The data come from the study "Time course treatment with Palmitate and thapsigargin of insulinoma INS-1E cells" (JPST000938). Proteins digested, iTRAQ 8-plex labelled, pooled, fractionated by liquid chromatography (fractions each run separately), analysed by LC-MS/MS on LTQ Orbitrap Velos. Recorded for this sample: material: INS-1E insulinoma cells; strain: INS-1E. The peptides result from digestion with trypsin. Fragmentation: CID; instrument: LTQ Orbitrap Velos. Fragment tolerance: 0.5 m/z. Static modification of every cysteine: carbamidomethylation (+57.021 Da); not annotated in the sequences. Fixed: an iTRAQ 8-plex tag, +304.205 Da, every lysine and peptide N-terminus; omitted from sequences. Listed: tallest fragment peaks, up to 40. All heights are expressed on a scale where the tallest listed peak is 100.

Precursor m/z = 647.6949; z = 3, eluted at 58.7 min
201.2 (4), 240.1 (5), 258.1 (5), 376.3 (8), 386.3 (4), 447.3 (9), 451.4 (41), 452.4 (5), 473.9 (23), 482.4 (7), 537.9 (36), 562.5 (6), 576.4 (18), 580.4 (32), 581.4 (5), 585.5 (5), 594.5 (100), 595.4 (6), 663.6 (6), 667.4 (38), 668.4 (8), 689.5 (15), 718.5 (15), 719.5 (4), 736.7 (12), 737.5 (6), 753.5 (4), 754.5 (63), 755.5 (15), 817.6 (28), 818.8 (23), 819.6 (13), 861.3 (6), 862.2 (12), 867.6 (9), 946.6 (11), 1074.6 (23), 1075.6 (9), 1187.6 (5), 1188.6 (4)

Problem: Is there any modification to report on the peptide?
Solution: None.

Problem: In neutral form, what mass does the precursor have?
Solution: 1940.063 Da, from (m/z − 1.00728) × 3.

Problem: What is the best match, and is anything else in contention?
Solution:
- AAELQEQLSSEK 0.99

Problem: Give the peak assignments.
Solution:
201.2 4 unknown
240.1 5 unknown
258.1 5 unknown
376.3 8 b1
386.3 4 unknown
447.3 9 b2
451.4 41 y1
452.4 5 y1 isotope
473.9 23 b6 2+
482.4 7 unknown
537.9 36 b7 2+
562.5 6 y2-H2O
576.4 18 b3
580.4 32 y2
581.4 5 y2 isotope
585.5 5 b8-H2O 2+
594.5 100 b8 2+
595.4 6 unknown
663.6 6 unknown
667.4 38 y3
668.4 8 y3 isotope
689.5 15 b4
718.5 15 unknown
719.5 4 unknown
736.7 12 unknown
737.5 6 unknown
753.5 4 unknown
754.5 63 y4
755.5 15 y4 isotope
817.6 28 b5
818.8 23 unknown
819.6 13 unknown
861.3 6 unknown
862.2 12 unknown
867.6 9 y5
946.6 11 b6
1074.6 23 b7
1075.6 9 b7 isotope
1187.6 5 b8
1188.6 4 b8 isotope

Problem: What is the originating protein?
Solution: A-kinase anchoring protein 9 (Akap9, A0A0G2K548, Rattus norvegicus), residues 3090 to 3101; number of other genes with the same peptide: 1.

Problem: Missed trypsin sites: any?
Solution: No, none.

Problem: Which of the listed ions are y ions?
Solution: y1, y2, y3, y4 and y5.